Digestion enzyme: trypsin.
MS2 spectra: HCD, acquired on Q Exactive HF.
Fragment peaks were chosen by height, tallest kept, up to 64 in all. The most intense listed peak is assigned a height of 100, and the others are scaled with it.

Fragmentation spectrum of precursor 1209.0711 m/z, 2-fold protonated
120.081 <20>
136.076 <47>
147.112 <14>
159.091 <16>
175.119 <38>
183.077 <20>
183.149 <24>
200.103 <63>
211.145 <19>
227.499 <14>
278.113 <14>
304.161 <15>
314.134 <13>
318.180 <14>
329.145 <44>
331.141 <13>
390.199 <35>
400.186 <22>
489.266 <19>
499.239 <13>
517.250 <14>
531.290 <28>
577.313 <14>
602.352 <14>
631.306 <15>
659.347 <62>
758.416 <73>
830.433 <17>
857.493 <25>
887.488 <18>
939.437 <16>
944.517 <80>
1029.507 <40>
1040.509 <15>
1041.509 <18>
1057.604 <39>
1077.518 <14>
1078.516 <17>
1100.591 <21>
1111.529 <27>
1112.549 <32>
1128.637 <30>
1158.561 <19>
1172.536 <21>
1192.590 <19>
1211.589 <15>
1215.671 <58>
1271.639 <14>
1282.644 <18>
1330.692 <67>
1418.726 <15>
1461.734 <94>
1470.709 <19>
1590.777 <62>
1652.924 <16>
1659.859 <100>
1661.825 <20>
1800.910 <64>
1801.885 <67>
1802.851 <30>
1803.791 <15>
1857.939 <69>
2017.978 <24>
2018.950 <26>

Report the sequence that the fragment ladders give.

Converting the precursor at m/z 1209.0711 (2+) to neutral mass gives 2416.128 Da.

Reading the y ions from the C-terminus, with water plus a proton (19.018) as the start:
y1 175.119: +156.101 = R
y2 304.161: +129.042 = E
y4 531.290: +227.129 = a gap that may be A + R, or L/I + N, or Q + V (this step gives no order)
y5 659.347: +128.057 = Q
y6 758.416: +99.069 = V
y8 944.517: +186.101 = a gap that may be S + V (this step gives no order)
y9 1057.604: +113.087 = L/I
y10 1128.637: +71.033 = A
y11 1215.671: +87.034 = S
y12 1330.692: +115.021 = D
y13 1461.734: +131.042 = M
y14 1590.777: +129.043 = E
y16 1800.910: +210.133 = a gap that may be L/I + P (this step gives no order)
y17 1857.939: +57.029 = G
y18 2017.978: +160.039 = C(+57.02)
From the last y ion to the intact peptide (MH+): 399.16 = a stretch that the mass alone does not identify

Starting from a proton (1.007), the b series reads from the N-terminus:
b2 200.103: +199.096 = a gap that may be A + Q (this step gives no order)
b3 329.145: +129.042 = E
b4 400.186: +71.041 = A

Reading, N- to C-terminus: <gap 199.096>EAC[+57.0215]G<gap 210.133>EMDSAL<gap 186.101>VQ<gap 227.129>ER (unresolved stretches are given as masses). Mass does not tell L from I, so L stands for either.

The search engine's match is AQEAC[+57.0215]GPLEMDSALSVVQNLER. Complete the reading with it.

199.096 = AQ (calculated 199.096)
210.133 = PL (calculated 210.137)
186.101 = SV (calculated 186.100)
227.129 = NL (calculated 227.127)
Peptide mass: 2416.136 Da (calculated).

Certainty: secure
Annotated peaks:
- 175.119: y1
- 304.161: y2
- 531.290: y4
- 659.347: y5
- 758.416: y6
- 944.517: y8
- 1057.604: y9
- 1128.637: y10
- 1215.671: y11
- 1330.692: y12
- 1461.734: y13
- 1590.777: y14
- 1800.910: y16
- 1857.939: y17
- 2017.978: y18
- 200.103: b2
- 329.145: b3
- 400.186: b4
- 183.077: b2-NH3
- 183.149: PL-CO internal
- 211.145: PL internal